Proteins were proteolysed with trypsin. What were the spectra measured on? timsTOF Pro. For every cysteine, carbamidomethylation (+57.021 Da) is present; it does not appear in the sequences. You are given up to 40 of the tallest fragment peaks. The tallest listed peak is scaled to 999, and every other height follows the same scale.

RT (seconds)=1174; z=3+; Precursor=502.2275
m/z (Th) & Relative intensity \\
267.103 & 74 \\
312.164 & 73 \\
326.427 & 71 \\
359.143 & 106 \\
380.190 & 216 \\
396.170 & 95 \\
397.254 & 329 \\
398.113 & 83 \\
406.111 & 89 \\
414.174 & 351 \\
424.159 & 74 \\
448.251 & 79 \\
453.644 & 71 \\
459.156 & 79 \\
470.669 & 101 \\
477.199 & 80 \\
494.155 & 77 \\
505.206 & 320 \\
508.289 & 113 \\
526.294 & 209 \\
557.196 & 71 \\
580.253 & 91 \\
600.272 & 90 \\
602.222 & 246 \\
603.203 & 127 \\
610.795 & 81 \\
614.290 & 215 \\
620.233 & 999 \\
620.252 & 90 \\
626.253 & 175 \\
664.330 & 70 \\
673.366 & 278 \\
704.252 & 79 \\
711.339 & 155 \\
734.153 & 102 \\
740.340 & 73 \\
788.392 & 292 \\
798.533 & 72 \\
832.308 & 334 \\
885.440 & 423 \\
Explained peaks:
620.233: b5+
885.440: y7+
414.174: int. FEH
832.308: b7+
397.254: y3+
505.206: b4+
788.392: y6+
673.366: y5+
602.222: b5-H2O+
380.190: int. EHL
526.294: y4+
626.253: int. PDFEH
603.203: b5-NH3+
508.289: y4-H2O+
359.143: b6++
Top hit: KSCEDPDFEHLK
Confidence: very high
Calculated mass: 1503.6664 Da
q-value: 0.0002
Order not fixed by the main ion series: K1-E4, H10-K12